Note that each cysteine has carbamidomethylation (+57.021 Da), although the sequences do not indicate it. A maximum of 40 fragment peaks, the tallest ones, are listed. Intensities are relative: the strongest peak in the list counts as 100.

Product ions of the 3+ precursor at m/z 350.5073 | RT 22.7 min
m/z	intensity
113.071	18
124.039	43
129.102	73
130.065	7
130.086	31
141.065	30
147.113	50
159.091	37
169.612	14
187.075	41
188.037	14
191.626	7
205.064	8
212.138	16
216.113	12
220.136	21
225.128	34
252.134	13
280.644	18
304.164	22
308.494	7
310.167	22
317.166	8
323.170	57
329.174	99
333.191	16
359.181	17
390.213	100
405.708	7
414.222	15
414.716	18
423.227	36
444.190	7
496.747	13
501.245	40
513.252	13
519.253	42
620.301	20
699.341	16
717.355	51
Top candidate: GM(ox)KPTEGWK, probability 0.99
Calculated monoisotopic mass: 1048.5012 Da
Precursor mass error: -1.0 ppm
Bond coverage: 8 of 8
Source protein: Phostensin (PPP1R18, Q6NYC8)
Residues: 325-333
Protein's organism: Homo sapiens
Neutral mass: 1048.500 Da
Residues the ladder does not order: none
What each peak is: 390.213: y3, 329.174: precursor-CH4SO^3, 129.102: y1-H2O, 717.355: y6, 147.113: y1, 519.253: y4, 501.245: y4-H2O, 159.091: W immonium, 423.227: y7^2, 130.086: y1-NH3, 141.065: b2-CH4SO, 620.301: y5, 414.716: y7-NH3^2, 359.181: y6^2, 699.341: y6-H2O, 333.191: y2, 414.222: y7-H2O^2, 496.747: y8^2, 513.252: b5-H2O, 205.064: b2

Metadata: The sample material stems from Homo sapiens. Proteolytic enzyme: trypsin. The fragments were produced by HCD.